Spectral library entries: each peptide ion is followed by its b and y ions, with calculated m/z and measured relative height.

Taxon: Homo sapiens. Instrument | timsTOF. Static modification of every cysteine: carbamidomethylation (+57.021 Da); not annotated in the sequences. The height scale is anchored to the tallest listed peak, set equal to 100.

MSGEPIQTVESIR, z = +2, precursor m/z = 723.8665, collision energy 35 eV
219.080	34	b2
375.235	47	y3
405.144	70	b4
502.197	37	b5
504.278	57	y4
603.346	47	y5
615.281	32	b6
704.394	34	y6
743.339	35	b7
832.452	100	y7
844.387	32	b8
943.455	22	b9
945.536	52	y8
1042.589	81	y9
1228.653	32	y11
1315.685	20	y12

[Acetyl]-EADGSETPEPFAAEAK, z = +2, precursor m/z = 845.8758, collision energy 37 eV
358.124	51	b3
415.146	67	b4
489.267	42	y5
502.178	63	b5
631.221	39	b6
732.268	79	b7
733.388	100	y7
958.364	30	b9
959.483	56	y9
1060.531	40	y10
1189.573	30	y11
1333.627	33	y13

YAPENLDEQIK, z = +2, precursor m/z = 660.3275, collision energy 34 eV
235.108	66	b2
260.197	43	y2
388.255	38	y3
517.298	79	y4
632.325	56	y5
688.330	43	b6
745.409	86	y6
859.452	46	y7
988.495	100	y8
1085.547	86	y9
1156.584	21	y10

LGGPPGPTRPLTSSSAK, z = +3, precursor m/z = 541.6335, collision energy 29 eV
228.134	20	b3
305.182	20	y3
325.187	28	b4
392.214	26	y4
395.719	29	y8++
417.235	38	b9++
422.240	20	b5
473.769	23	y9++
479.246	19	y5
479.261	13	b6
572.820	40	y11++
572.827	22	b12++
576.314	41	b7
580.294	8	y6
601.330	54	y12++
649.857	100	y13++
698.383	51	y14++
726.894	21	y15++
755.405	56	y16++
790.430	19	y8
833.463	12	b9